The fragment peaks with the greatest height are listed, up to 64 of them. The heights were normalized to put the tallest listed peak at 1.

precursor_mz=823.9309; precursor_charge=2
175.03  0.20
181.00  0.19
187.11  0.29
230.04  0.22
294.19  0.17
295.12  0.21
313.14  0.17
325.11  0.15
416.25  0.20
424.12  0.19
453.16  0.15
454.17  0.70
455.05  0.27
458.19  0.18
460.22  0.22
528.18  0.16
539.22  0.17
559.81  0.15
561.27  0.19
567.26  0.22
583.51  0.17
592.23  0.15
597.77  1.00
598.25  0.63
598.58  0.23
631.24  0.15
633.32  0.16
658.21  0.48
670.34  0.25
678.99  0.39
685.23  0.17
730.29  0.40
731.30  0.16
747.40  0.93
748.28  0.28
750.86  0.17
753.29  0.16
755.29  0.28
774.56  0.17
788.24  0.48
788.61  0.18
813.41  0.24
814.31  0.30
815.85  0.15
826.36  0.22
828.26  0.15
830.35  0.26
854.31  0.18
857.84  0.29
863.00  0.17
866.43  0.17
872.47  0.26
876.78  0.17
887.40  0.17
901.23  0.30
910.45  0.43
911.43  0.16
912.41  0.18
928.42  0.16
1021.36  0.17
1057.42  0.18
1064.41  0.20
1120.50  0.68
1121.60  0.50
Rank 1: TLPTNPLYPYSQPR (confidence 0.90)
PTMs: none
Bonds covered: 4 of 13
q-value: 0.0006
Protein: ABC-type phosphate transport system periplasmic component-like (Tery_1967, Q113V5)
Taxon: Trichodesmium erythraeum
Measured neutral mass: 1645.847 Da
Interpreted peaks:
175.03  0.20 [y1]
181.00  0.19 [none]
187.11  0.29 [a2]
230.04  0.22 [none]
294.19  0.17 [b3-H2O]
295.12  0.21 [none]
313.14  0.17 [none]
325.11  0.15 [none]
416.25  0.20 [none]
424.12  0.19 [none]
453.16  0.15 [none]
454.17  0.70 [none]
455.05  0.27 [none]
458.19  0.18 [none]
460.22  0.22 [none]
528.18  0.16 [none]
539.22  0.17 [none]
559.81  0.15 [none]
561.27  0.19 [none]
567.26  0.22 [none]
583.51  0.17 [none]
592.23  0.15 [none]
597.77  1.00 [none]
598.25  0.63 [none]
598.58  0.23 [none]
631.24  0.15 [none]
633.32  0.16 [y5-NH3]
658.21  0.48 [none]
670.34  0.25 [none]
678.99  0.39 [none]
685.23  0.17 [none]
730.29  0.40 [none]
731.30  0.16 [none]
747.40  0.93 [y6]
748.28  0.28 [y6 iso1]
750.86  0.17 [none]
753.29  0.16 [none]
755.29  0.28 [none]
774.56  0.17 [none]
788.24  0.48 [none]
788.61  0.18 [none]
813.41  0.24 [none]
814.31  0.30 [none]
815.85  0.15 [none]
826.36  0.22 [none]
828.26  0.15 [none]
830.35  0.26 [none]
854.31  0.18 [none]
857.84  0.29 [none]
863.00  0.17 [none]
866.43  0.17 [none]
872.47  0.26 [none]
876.78  0.17 [none]
887.40  0.17 [none]
901.23  0.30 [none]
910.45  0.43 [y7]
911.43  0.16 [y7 iso1]
912.41  0.18 [none]
928.42  0.16 [none]
1021.36  0.17 [none]
1057.42  0.18 [none]
1064.41  0.20 [none]
1120.50  0.68 [y9]
1121.60  0.50 [y9 iso1]

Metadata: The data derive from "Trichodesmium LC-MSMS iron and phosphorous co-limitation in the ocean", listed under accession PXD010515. Sample organism: Trichodesmium erythraeum IMS101. The sample: strain: IMS101. The proteins had been digested by trypsin. Instrument used: Orbitrap Fusion. MS2 resolution: low (0.5 m/z tolerance).